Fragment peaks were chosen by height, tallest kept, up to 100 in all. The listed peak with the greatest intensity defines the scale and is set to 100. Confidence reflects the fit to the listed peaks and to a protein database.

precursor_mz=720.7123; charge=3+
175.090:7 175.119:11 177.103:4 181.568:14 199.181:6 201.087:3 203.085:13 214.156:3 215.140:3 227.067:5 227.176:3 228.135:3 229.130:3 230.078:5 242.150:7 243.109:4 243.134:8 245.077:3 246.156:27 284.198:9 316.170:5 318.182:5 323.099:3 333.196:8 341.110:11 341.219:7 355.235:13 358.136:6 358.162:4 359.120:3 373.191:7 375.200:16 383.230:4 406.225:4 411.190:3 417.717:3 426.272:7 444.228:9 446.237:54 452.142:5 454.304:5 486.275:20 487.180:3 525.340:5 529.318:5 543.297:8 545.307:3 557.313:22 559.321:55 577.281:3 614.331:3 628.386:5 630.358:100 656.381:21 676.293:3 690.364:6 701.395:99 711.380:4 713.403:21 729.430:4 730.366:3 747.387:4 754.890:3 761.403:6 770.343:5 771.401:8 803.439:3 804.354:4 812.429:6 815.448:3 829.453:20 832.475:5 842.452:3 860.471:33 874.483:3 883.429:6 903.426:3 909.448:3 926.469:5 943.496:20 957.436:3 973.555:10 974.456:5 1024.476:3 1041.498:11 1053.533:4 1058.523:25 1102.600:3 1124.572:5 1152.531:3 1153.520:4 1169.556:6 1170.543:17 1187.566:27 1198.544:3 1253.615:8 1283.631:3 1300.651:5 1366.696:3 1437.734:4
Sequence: MAIK(ac)AVGFIEDNQAAIAEAR
Reliability: firm
Formula: C94H154N26O30S
Precursor mass error: +4.9 ppm
Protein: ATP-dependent 6-phosphofructokinase (PFK2, A6ZMR7)
Neutral mass: 2159.115 Da
Order not fixed by the main ion series: M1-A2
Matched peaks: a2 175.090; y1 175.119; internal-AE 201.087; b2 203.085; internal-K(ac)A-CO 214.156; internal-IE-CO 215.140; internal-ED-H2O 227.067; internal-AVG 228.135; y2-NH3 229.130; internal-DN 230.078; internal-K(ac)A 242.150; internal-NQ 243.109; internal-IE 243.134; internal-ED 245.077; y2 246.156; internal-IK(ac) 284.198; b3 316.170; internal-GFI 318.182; internal-EDN-H2O 341.110; internal-K(ac)AV 341.219; internal-AIK(ac) 355.235; internal-DNQ 358.136; internal-IED 358.162; internal-EDN 359.120; y3 375.200; y8-H2O²⁺ 406.225; internal-AIK(ac)A 426.272; y4 446.237; internal-IK(ac)AV 454.304; b4 486.275; internal-EDNQ 487.180; a5 529.318; b5 557.313; y5 559.321; a6 628.386; y6 630.358; b6 656.381; y7 701.395; b7 713.403; b13²⁺ 730.366; y8-NH3 812.429; y8 829.453; a8 832.475; b8 860.471; y9-NH3 926.469; y9 943.496; b9 973.555; y10-NH3 1041.498; y10 1058.523; b10 1102.600; y11-H2O 1169.556; y11-NH3 1170.543; y11 1187.566; y12-NH3 1283.631; y12 1300.651

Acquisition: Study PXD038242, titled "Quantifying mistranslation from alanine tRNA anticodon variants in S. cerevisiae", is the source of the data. Species of origin: Saccharomyces cerevisiae. Sample details: material: cells; medium: medium lacking leucine and uracil. Protein digestion was performed with trypsin. Run on Orbitrap Eclipse, fragmented with HCD.